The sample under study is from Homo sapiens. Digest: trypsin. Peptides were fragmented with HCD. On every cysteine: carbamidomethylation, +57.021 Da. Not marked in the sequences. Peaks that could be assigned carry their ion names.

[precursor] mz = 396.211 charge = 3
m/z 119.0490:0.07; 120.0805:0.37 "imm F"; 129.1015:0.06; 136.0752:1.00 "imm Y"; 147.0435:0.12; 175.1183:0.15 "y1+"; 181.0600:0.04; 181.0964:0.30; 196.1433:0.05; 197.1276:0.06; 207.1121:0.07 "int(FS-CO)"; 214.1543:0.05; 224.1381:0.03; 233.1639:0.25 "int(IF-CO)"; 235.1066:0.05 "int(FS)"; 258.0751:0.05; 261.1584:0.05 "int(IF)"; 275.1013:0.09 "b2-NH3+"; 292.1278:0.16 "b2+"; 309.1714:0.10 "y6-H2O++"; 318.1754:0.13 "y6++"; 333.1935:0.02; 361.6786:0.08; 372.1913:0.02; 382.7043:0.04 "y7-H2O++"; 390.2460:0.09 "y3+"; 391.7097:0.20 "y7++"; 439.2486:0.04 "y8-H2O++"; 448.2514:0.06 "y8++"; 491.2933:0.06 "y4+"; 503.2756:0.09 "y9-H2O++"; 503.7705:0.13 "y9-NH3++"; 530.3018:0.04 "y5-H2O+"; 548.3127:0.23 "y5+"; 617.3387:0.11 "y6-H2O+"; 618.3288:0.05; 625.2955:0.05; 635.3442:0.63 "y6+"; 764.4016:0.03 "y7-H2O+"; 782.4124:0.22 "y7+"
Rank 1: YQIFSGTSKR (secure)
Modifications: none; Monoisotopic mass: 1185.6142 Da; Explained intensity: 81%; Backbone bonds with an ion: 7 of 9; Taxon: Homo sapiens; Order not fixed by the main ion series: Y1-Q2, S8-K9